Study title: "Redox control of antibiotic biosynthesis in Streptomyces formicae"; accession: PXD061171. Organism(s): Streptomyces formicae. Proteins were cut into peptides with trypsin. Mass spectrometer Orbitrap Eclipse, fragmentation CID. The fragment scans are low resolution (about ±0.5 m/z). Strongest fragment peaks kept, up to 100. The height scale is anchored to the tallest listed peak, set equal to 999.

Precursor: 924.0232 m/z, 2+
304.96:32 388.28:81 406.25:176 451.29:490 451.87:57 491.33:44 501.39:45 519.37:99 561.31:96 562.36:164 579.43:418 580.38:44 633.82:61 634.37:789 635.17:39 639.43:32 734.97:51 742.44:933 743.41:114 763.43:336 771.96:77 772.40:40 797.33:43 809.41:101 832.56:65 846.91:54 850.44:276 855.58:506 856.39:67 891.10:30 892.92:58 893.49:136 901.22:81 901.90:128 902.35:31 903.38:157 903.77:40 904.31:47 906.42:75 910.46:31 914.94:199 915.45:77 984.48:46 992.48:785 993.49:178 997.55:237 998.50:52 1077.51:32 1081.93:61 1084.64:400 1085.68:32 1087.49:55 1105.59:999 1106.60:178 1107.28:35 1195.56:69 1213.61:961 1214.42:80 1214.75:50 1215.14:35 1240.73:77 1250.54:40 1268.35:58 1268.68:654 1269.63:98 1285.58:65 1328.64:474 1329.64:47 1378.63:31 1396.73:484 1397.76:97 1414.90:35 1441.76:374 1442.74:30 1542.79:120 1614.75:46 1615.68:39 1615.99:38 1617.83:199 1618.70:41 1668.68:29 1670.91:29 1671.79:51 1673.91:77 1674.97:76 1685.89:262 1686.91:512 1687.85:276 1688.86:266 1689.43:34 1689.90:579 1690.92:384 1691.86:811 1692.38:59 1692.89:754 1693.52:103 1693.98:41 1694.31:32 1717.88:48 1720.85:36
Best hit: [TMTpro]-TIDESAALYQK[TMTpro] (prob. 0.99)
PTMs: a TMTpro tag on the N-terminus and a TMTpro tag on K11
Chemical formula: C70[13C]14H137N15[15N]4O26
Calculated monoisotopic mass: 1846.0333 Da
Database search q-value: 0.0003
Protein's organism: Streptomyces formicae
Stretches of unproven order: none
Assignments:
406.25: b1+
451.29: y1+
491.33: a2+
501.39: b2-H2O+
519.37: b2+
561.31: y2-H2O+
562.36: y2-NH3+
579.43: y2+
580.38: y2+ 13C
634.37: b3+
742.44: y3+
743.41: y3+ 13C
763.43: b4+
832.56: b5-H2O+
850.44: b5+
855.58: y4+
856.39: y4+ 13C
893.49: a6+
903.38: b6-H2O+
914.94: precursor-H2O++
992.48: b7+
993.49: b7+ 13C
997.55: y6+
998.50: y6+ 13C
1084.64: y7+
1085.68: y7+ 13C
1087.49: b8-H2O+
1105.59: b8+
1106.60: b8+ 13C
1213.61: y8+
1214.42: y8+ 13C
1240.73: a9+
1268.68: b9+
1269.63: b9+ 13C
1328.64: y9+
1329.64: y9+ 13C
1378.63: b10-H2O+
1396.73: b10+
1397.76: b10+ 13C
1441.76: y10+
1442.74: y10+ 13C